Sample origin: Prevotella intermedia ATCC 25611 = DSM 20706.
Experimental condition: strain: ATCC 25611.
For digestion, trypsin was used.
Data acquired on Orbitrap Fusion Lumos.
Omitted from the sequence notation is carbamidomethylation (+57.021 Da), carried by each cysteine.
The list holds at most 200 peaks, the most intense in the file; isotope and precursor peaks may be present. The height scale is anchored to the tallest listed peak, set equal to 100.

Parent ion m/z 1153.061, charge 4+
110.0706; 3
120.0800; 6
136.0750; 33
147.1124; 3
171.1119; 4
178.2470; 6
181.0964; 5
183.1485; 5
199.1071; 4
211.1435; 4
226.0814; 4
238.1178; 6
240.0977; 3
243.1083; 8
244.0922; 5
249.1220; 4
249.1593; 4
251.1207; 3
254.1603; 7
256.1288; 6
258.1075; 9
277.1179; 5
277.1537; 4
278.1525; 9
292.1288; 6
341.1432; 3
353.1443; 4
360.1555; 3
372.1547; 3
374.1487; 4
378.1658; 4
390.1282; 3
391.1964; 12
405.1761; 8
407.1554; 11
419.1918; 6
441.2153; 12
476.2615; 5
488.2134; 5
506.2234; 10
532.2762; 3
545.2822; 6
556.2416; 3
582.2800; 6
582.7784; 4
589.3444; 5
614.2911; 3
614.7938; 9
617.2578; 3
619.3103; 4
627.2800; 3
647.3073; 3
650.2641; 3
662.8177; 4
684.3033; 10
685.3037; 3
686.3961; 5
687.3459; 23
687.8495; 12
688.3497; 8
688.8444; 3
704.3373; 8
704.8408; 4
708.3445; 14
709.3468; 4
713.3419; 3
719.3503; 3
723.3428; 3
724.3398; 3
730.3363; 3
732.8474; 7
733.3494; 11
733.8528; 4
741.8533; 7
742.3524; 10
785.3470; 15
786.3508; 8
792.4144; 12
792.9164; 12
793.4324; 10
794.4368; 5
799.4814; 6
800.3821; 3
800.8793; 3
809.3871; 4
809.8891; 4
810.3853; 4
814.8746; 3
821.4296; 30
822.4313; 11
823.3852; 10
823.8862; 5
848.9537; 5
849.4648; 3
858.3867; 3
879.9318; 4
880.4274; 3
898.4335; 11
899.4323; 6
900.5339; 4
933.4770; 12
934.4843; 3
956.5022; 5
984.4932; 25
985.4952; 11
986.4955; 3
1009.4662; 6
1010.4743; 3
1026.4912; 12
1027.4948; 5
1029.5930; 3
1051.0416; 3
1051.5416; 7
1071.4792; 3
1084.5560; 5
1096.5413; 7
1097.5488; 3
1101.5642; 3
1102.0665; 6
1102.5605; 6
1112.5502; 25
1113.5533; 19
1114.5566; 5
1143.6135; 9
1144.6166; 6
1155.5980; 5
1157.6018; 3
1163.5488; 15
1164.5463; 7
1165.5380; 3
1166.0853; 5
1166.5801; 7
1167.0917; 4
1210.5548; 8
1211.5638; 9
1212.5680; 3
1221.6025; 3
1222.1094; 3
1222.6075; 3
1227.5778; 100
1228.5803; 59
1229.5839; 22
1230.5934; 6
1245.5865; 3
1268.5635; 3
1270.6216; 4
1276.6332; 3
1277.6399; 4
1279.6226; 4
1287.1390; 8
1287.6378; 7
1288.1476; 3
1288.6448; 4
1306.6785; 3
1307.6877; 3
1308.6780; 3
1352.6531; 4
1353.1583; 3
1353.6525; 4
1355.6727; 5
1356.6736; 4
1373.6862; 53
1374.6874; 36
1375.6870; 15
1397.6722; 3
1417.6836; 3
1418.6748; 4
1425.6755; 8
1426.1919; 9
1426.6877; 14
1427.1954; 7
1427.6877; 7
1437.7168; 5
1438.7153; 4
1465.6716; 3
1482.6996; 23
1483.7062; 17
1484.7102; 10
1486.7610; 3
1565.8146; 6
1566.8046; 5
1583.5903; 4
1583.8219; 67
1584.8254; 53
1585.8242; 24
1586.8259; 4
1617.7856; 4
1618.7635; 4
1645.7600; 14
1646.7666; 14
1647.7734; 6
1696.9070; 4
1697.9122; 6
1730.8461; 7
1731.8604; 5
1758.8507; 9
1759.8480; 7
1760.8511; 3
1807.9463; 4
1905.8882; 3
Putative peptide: RPYQYLYQDPTGYIFMNQETFEQIPIPLHQITGADYMK
Estimated confidence: 99%
Calculated mass: 4608.2134 Da
Bond coverage: 32 of 37
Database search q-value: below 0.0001
From protein: Elongation factor P (efp, A0A2A6EID5)
Residues: 68-105
Measured neutral mass: 4608.215 Da
Marked peaks: 147.11 y1, 278.15 y2, 441.22 y3, 556.24 y4, 627.28 y5, 684.30 y6, 785.35 y7, 898.43 y8, 1026.49 y9, 1163.55 y10, 582.28 y10^2+, 1276.63 y11, 1373.69 y12, 687.35 y12^2+, 1486.76 y13, 1583.82 y14, 792.41 y14^2+, 1696.91 y15, 848.95 y15^2+, 1051.04 y18^2+, 1101.56 y19^2+, 1166.09 y20^2+, 1287.14 y22^2+, 1352.65 y23^2+, 254.16 b2, 545.28 b4, 708.34 b5, 821.43 b6, 984.49 b7, 1112.55 b8, 1227.58 b9, 614.29 b9^2+, 662.82 b10^2+, 1425.68 b11, 713.34 b11^2+, 1482.70 b12, 741.85 b12^2+, 1645.76 b13, 823.39 b13^2+, 1758.85 b14, 879.93 b14^2+, 1618.76 b26^2+, 1009.47 y9-NH3, 1565.81 y14-H2O, 1807.95 y16-NH3, 1221.60 y21-NH3^2+, 1417.68 y24-NH3^2+, 1210.55 b9-NH3, 704.34 b11-H2O^2+, 1465.67 b12-NH3, 732.85 b12-H2O^2+, 814.87 b13-NH3^2+, 793.43 a6, 956.50 a7, 1084.56 a8, 1730.85 a14, 171.11 internal PT-CO, 181.10 internal PT-H2O, 183.15 internal IP-CO, 199.11 internal PT, 211.14 internal IP, 238.12 internal PTG-H2O, 240.10 internal QE-H2O, 243.11 internal NQ, 244.09 internal QD, 249.12 internal TF, 249.16 internal YL-CO, 256.13 internal PTG, 258.11 internal QE, 277.12 internal FE, 277.15 internal YL, 292.13 internal YQ, 341.14 internal QDP, 360.16 internal ETF-H2O, 374.15 internal MNQ, 378.17 internal ETF, 405.18 internal FEQ, 407.16 internal YQD, 419.19 internal PTGY, 476.26 internal PLHQ, 506.22 internal QETF, 532.28 internal PTGYI, 589.34 internal PLHQI, 686.40 internal PIPLHQ, 110.07 immonium H, 120.08 immonium F, 136.08 immonium Y, 582.78 y10^2+ iso1, 685.30 y6 iso1, 687.85 y12^2+ iso1, 688.35 y12^2+ iso2, 704.84 b11-H2O^2+ iso1, 709.35 b5 iso1, 733.35 b12-H2O^2+ iso1, 733.85 b12-H2O^2+ iso2, 742.35 b12^2+ iso1, 786.35 y7 iso1, 792.92 y14^2+ iso1, 794.44 a6 iso1, 822.43 b6 iso1, 823.89 b13^2+ iso1, 880.43 b14^2+ iso1, 899.43 y8 iso1, 985.50 b7 iso1, 986.50 b7 iso2, 1010.47 y9-NH3 iso1, 1027.49 y9 iso1, 1051.54 y18^2+ iso1, 1102.07 y19^2+ iso1, 1102.56 y19^2+ iso2, 1113.55 b8 iso1, 1114.56 b8 iso2, 1164.55 y10 iso1, 1166.58 y20^2+ iso1, 1167.09 y20^2+ iso2, 1211.56 b9-NH3 iso1, 1212.57 b9-NH3 iso2, 1222.11 y21-NH3^2+ iso1, 1222.61 y21-NH3^2+ iso2, 1228.58 b9 iso1, 1229.58 b9 iso2, 1230.59 b9 iso3, 1277.64 y11 iso1, 1287.64 y22^2+ iso1, 1288.15 y22^2+ iso2, 1288.64 y22^2+ iso3, 1353.16 y23^2+ iso1, 1353.65 y23^2+ iso2, 1374.69 y12 iso1, 1375.69 y12 iso2, 1483.71 b12 iso1, 1484.71 b12 iso2, 1566.80 y14-H2O iso1, 1584.83 y14 iso1, 1585.82 y14 iso2, 1586.83 y14 iso3, 1646.77 b13 iso1, 1647.77 b13 iso2, 1697.91 y15 iso1, 1731.86 a14 iso1, 1759.85 b14 iso1, 1760.85 b14 iso2